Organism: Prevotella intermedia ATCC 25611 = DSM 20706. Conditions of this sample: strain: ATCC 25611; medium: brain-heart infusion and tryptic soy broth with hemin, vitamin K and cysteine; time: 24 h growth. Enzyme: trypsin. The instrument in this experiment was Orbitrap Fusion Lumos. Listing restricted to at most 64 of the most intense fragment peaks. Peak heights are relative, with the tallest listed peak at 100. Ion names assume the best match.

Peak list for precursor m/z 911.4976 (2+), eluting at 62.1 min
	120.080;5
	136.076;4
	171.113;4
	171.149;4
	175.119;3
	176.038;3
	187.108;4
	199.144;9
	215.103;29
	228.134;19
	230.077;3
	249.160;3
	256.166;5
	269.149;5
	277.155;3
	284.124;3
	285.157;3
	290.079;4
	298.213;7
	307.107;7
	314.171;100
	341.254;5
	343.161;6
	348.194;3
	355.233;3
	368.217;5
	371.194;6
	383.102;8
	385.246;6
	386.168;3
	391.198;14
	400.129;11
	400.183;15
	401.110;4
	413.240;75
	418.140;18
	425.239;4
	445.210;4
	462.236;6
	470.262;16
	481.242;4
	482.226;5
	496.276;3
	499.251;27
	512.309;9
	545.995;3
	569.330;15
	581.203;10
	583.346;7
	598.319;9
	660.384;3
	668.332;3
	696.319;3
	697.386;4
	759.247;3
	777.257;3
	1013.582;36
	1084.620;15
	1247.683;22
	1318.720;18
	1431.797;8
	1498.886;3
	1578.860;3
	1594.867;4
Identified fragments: 136.08: imm(Y), 175.12: y1, 228.13: b2, 256.17: internal IAA, 348.19: internal YLA, 355.23: internal IAAV, 391.20: b3, 425.24: internal APE(+14.02)I, 462.24: internal NYLA, 496.28: internal PE(+14.02)IAA, 660.38: y6, 1013.58: y9, 1084.62: y10, 1247.68: y11, 1318.72: y12, 1431.80: y13, 1594.87: y14
Matches: {"INYLAYAPE(+14.02)IAAVMLR": 0.85, "anything else": 0.15}
Mods: methylation on E9
Chemical formula: C85H136N20O22S
Error: -2.9 ppm
Bonds covered: 8 of 15
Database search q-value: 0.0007
Measured neutral mass: 1820.981 Da